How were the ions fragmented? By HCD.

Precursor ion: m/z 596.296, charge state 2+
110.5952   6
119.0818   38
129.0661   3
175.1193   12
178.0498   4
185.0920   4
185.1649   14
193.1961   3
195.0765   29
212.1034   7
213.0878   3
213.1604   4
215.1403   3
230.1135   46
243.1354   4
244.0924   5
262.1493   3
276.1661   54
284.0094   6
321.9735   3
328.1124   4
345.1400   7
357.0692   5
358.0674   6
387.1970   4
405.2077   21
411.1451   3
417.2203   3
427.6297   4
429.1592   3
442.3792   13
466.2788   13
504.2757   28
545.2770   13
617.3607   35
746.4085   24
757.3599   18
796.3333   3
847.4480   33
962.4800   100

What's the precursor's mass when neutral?
Mass (neutral) 1190.577 Da, computed as (m/z − 1.00728) × 2.

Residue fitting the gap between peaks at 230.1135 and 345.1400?
The residue mass of aspartate (D) is 115.0269, which matches the gap of 115.0265.

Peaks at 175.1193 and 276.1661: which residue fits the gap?
Subtraction gives 101.0468, which matches the residue mass of threonine (T) (101.0477).

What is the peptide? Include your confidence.
TQDTELVETR
Certainty: almost certain

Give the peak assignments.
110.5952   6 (?)
119.0818   38 (?)
129.0661   3 (?)
175.1193   12 (y1)
178.0498   4 (?)
185.0920   4 (?)
185.1649   14 (int(LV-28))
193.1961   3 (?)
195.0765   29 (?)
212.1034   7 (b2-18)
213.0878   3 (b2-17)
213.1604   4 (int(LV))
215.1403   3 (int(EL-28))
230.1135   46 (b2)
243.1354   4 (int(EL))
244.0924   5 (int(QD))
262.1493   3 (?)
276.1661   54 (y2)
284.0094   6 (?)
321.9735   3 (?)
328.1124   4 (b3-17)
345.1400   7 (b3)
357.0692   5 (?)
358.0674   6 (?)
387.1970   4 (y3-18)
405.2077   21 (y3)
411.1451   3 (?)
417.2203   3 (?)
427.6297   4 (?)
429.1592   3 (b4-17)
442.3792   13 (?)
466.2788   13 (?)
504.2757   28 (y4)
545.2770   13 (?)
617.3607   35 (y5)
746.4085   24 (y6)
757.3599   18 (?)
796.3333   3 (?)
847.4480   33 (y7)
962.4800   100 (y8)

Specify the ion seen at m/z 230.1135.
The ion b2 gives the peak at m/z 230.1135; it corresponds to the first 2 residues (TQ), charge 1+.